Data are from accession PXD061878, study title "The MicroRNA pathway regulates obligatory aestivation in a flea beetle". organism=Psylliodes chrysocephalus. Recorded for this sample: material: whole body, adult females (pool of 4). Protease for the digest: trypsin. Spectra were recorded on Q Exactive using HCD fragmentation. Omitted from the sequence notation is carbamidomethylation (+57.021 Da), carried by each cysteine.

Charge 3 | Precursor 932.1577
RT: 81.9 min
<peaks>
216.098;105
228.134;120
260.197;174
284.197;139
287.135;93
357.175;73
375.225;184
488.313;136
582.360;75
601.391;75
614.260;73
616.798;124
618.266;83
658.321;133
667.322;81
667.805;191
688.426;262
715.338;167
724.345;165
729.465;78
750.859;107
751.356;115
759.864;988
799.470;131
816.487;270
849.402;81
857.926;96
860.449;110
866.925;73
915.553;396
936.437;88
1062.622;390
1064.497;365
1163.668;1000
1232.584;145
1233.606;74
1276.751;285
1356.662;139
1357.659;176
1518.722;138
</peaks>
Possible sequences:
  ALVQEEEHQPATNAITFVQSLLDLK (0.99)
Modifications: none | Elemental formula: C124H200N32O41 | Monoisotopic mass: 2793.4549 Da | Explained intensity: 84% | Backbone bonds with an ion: 16 of 24 | Protein: Cullin family profile domain-containing protein (PSYICH_LOCUS5589, A0A9P0CU07) | Organism: Psylliodes chrysocephalus | Order taken from the database: A1-V3, Q4-H8, P10-A11, L24-K25
Interpreted peaks:
- 260.197: y2
- 375.225: y3
- 488.313: y4
- 601.391: y5
- 688.426: y6
- 816.487: y7
- 915.553: y8
- 1062.622: y9
- 1163.668: y10
- 1276.751: y11
- 284.197: b3
- 936.437: b8
- 1064.497: b9
- 1232.584: b11
- 616.798: b11²⁺
- 667.322: b12²⁺
- 724.345: b13²⁺
- 1518.722: b14
- 759.864: b14²⁺
- 866.925: b16²⁺
- 658.321: b12-H2O²⁺
- 715.338: b13-H2O²⁺
- 750.859: b14-H2O²⁺
- 751.356: b14-NH3²⁺
- 857.926: b16-H2O²⁺
- 216.098: internal TN
- 228.134: internal VQ
- 287.135: internal ATN
- 357.175: internal VQE